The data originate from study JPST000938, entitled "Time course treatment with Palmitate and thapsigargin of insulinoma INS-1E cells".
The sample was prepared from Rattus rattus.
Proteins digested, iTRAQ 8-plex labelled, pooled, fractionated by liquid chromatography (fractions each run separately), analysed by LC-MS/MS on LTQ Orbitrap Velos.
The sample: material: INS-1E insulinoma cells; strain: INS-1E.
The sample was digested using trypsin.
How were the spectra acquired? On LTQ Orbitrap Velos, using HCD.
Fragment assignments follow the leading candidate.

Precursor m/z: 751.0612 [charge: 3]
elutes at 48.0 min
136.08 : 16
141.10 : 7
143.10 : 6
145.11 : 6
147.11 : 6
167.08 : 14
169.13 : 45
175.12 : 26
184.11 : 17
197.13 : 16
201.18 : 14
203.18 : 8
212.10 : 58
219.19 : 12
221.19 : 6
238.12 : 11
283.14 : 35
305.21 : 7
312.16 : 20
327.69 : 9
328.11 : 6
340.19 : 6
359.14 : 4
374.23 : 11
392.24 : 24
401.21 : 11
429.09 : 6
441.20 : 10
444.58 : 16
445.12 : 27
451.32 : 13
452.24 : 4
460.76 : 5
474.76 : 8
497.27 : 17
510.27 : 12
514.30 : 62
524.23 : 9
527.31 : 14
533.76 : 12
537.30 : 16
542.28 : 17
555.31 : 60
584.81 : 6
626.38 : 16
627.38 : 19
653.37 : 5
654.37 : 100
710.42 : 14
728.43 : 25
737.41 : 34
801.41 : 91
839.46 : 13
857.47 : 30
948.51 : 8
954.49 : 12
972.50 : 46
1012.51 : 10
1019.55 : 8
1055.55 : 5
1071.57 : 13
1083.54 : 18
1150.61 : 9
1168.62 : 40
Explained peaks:
- 136.08: Y immonium
- 169.13: internal PV-CO
- 175.12: y1+
- 184.11: internal PN-CO
- 197.13: internal PV
- 212.10: internal PN
- 283.14: internal PNA
- 305.21: tag ion
- 312.16: internal PVD
- 340.19: internal PLE
- 359.14: internal M[+15.9949]PN
- 392.24: b1+
- 441.20: internal PVDE
- 497.27: y4-NH3+
- 514.30: y4+
- 527.31: a2+
- 537.30: b2-H2O+
- 555.31: b2+
- 584.81: y10++
- 626.38: a3+
- 627.38: y5+
- 654.37: b3+
- 710.42: y6-H2O+
- 728.43: y6+
- 737.41: b4-CH4SO+
- 801.41: b4+
- 839.46: y7-H2O+
- 857.47: y7+
- 948.51: b6-CH4SO+
- 954.49: y8-H2O+
- 972.50: y8+
- 1012.51: b6+
- 1019.55: b7-CH4SO+
- 1055.55: a7+
- 1071.57: y9+
- 1083.54: b7+
- 1150.61: y10-H2O+
- 1168.62: y10+
Plausible peptides:
1. [+304.2054]-SYVM[+15.9949]PNAPVDETLPLER	strong
Theoretical neutral mass: 2250.1509 Da